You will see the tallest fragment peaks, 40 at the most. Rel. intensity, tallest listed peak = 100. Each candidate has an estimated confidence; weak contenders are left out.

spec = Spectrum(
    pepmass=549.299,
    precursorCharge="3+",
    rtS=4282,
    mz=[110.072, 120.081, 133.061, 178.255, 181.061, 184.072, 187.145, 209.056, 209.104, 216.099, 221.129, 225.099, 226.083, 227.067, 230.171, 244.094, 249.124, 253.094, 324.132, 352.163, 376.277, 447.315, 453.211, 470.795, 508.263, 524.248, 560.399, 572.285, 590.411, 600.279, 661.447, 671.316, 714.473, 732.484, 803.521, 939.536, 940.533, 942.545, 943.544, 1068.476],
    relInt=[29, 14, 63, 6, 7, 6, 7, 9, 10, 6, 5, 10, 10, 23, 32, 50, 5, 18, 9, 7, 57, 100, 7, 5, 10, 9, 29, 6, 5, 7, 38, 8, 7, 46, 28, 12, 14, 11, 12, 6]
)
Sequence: DQFTVDHAATIAK(tmt), 99%
Modified residues: a TMT 6/10/11-plex tag on K13 | Formula: C70[13C]4H117N18[15N]O23 | Matched intensity: 74% | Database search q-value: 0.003 | Organism: Desulfitobacterium hafniense | Residues the ladder does not order: D1-Q2, F3-D6
Labelled peaks:
* 376.277 = y1
* 447.315 = y2
* 560.399 = y3
* 661.447 = y4
* 732.484 = y5
* 803.521 = y6
* 470.795 = y7(2+)
* 244.094 = b2
* 714.473 = y5-H2O
* 226.083 = b2-H2O
* 227.067 = b2-NH3
* 1068.476 = b10-H2O
* 216.099 = a2
* 209.104 = int. HA
* 221.129 = int. FT-CO
* 225.099 = int. DH-CO
* 249.124 = int. FT
* 253.094 = int. DH
* 324.132 = int. DHA
* 352.163 = int. VDH
* 453.211 = int. TVDH
* 110.072 = H immonium
* 120.081 = F immonium
* 230.171 = tag ion

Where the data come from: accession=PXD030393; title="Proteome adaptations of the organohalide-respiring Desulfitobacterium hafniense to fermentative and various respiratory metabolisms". The biological material was derived from Desulfitobacterium hafniense DCB-2. Conditions of this sample: strain: DCB-2; material: cells; extract: OFF-Gel peptide fraction; fraction: 04. The proteins had been digested by trypsin. The fragmentation method was HCD, and the measurements were made on Orbitrap Fusion Lumos.